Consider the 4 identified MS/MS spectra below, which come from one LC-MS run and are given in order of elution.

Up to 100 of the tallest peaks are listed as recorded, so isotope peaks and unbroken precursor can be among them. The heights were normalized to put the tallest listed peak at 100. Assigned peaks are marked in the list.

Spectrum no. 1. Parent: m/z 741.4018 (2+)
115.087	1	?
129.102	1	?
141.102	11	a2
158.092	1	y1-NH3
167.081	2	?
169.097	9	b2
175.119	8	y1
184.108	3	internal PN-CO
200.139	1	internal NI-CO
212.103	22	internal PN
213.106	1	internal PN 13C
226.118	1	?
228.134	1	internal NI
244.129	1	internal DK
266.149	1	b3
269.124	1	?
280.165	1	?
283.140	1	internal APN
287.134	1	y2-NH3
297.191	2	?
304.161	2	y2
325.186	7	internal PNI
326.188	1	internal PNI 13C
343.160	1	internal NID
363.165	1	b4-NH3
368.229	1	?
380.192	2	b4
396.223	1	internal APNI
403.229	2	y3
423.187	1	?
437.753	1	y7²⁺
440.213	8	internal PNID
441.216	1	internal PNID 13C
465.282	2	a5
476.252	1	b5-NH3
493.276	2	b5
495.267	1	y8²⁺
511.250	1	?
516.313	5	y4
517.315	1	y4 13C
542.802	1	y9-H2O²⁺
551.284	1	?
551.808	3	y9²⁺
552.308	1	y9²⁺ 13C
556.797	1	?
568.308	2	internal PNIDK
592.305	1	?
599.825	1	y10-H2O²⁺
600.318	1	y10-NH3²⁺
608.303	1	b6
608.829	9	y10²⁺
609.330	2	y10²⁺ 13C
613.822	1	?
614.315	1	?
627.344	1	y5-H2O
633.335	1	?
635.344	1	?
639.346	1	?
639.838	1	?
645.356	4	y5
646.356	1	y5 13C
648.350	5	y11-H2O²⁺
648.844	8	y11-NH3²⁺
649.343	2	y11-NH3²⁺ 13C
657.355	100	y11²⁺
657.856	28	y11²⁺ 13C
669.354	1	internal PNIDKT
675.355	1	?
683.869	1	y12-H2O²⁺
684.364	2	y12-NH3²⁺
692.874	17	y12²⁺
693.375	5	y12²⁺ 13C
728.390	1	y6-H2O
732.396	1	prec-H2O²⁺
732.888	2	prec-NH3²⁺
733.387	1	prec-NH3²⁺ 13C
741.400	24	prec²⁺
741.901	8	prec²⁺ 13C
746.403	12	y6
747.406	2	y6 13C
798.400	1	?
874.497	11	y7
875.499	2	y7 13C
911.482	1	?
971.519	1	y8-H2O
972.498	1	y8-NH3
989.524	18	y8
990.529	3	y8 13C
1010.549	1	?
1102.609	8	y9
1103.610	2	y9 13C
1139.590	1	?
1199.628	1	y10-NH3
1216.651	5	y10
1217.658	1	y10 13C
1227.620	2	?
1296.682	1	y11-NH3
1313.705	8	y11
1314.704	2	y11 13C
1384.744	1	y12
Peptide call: PAPNIDKTELVER, 0.99

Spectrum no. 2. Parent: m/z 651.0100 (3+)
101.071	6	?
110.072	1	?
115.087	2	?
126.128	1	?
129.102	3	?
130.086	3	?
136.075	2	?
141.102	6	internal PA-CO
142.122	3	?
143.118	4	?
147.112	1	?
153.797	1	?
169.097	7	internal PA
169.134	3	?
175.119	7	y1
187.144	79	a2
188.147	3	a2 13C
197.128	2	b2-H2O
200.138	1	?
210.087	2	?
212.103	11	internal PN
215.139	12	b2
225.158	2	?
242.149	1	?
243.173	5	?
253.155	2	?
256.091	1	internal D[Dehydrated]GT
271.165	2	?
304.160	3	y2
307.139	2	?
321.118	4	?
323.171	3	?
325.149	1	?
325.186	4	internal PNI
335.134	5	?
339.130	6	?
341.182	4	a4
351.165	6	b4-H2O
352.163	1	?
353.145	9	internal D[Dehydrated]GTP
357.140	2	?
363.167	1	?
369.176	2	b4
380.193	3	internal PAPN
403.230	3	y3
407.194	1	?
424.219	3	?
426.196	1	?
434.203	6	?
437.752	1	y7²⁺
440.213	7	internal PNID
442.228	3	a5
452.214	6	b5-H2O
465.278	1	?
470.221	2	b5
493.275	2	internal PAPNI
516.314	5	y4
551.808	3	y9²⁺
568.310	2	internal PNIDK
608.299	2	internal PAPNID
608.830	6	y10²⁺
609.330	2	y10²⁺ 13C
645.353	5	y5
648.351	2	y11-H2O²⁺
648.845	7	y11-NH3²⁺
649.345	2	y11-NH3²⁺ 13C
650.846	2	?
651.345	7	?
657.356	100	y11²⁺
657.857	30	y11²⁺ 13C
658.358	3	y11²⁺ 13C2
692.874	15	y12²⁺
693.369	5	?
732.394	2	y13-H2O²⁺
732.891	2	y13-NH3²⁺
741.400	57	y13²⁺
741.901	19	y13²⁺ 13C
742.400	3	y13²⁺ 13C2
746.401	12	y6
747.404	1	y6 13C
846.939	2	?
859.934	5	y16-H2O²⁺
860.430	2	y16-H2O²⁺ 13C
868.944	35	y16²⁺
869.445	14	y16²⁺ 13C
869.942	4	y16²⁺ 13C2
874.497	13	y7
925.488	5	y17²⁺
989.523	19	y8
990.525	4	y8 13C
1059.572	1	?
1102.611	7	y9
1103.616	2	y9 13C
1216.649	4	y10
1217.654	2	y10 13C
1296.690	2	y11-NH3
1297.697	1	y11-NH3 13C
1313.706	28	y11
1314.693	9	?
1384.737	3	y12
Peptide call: TLD[Dehydrated]GTPAPNIDKTELVER, 0.85

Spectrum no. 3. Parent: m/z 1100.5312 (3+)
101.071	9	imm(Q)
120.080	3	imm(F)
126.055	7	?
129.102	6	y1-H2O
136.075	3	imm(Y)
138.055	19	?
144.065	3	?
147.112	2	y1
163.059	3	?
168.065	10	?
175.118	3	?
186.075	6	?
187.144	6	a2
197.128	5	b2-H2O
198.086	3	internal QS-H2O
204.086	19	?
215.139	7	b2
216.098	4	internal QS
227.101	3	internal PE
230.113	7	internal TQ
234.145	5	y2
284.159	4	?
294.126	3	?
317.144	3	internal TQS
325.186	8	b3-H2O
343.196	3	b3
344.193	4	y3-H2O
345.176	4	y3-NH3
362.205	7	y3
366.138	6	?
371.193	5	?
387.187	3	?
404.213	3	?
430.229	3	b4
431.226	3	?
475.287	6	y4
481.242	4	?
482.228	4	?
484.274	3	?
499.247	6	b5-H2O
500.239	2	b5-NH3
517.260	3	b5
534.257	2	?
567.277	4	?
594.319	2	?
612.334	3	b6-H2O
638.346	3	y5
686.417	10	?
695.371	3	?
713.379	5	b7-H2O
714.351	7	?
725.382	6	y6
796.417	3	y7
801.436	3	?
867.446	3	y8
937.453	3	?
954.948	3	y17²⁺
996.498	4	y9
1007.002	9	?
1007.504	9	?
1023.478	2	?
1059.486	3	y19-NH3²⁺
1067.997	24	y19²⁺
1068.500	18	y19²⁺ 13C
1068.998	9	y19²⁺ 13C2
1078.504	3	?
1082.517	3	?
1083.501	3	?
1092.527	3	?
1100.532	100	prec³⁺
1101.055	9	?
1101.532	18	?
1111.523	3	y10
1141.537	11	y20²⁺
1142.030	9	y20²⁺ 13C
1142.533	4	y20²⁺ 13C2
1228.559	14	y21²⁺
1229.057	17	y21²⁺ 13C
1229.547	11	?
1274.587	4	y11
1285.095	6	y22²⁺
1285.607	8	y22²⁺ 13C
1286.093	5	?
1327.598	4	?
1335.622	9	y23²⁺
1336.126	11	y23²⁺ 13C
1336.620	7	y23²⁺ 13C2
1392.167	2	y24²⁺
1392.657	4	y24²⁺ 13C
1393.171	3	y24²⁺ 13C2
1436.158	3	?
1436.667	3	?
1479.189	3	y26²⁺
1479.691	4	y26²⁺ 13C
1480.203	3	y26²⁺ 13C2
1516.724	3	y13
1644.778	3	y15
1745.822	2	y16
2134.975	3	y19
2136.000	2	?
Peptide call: ITQSSLTIC[Propionamide]FPEYTGANKYDEAASYIQSK, 0.90

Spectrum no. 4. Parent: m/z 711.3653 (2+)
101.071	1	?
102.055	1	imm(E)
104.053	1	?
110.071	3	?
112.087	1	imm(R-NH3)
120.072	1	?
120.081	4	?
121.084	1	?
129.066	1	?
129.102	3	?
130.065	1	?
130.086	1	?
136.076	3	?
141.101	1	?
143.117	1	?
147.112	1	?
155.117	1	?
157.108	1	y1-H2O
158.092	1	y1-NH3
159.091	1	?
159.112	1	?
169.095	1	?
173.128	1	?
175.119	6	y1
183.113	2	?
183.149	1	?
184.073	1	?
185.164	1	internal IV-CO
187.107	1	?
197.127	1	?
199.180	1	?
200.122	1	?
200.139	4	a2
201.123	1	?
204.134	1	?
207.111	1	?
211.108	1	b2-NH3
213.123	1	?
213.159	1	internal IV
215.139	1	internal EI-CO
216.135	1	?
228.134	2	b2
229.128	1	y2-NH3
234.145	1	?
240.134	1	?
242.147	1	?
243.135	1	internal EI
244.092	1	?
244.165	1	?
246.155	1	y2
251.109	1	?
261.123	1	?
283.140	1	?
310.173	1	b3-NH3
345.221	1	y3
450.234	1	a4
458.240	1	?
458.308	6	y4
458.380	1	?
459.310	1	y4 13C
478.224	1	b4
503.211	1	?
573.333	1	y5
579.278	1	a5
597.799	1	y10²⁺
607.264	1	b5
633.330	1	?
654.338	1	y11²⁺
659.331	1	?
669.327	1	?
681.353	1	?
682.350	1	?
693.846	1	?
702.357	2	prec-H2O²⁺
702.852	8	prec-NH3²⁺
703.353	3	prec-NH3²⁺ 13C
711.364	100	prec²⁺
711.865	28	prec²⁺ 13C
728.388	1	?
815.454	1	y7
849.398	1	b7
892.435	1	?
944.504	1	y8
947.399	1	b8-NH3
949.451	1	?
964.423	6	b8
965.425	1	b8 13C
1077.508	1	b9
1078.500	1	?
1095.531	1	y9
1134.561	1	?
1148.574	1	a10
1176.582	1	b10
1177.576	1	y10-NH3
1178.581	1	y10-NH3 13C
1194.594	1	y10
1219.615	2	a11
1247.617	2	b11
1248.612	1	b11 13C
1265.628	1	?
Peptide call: NIVEEIEDLVAR with a sodium ion in place of a proton (+21.982 Da) (unlocalised), 0.90

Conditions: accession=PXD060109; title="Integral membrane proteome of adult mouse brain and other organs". Sample organism: Mus musculus. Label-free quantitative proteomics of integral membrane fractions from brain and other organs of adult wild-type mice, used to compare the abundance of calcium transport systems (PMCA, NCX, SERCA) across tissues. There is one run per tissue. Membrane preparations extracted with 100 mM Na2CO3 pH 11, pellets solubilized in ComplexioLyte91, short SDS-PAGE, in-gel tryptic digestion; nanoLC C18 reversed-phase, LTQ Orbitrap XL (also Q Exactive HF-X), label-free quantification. Recorded for this sample: genotype: wild type; material: intestine; extract: integral membrane fraction (carbonate-extracted); time: adult. Digestion enzyme: trypsin.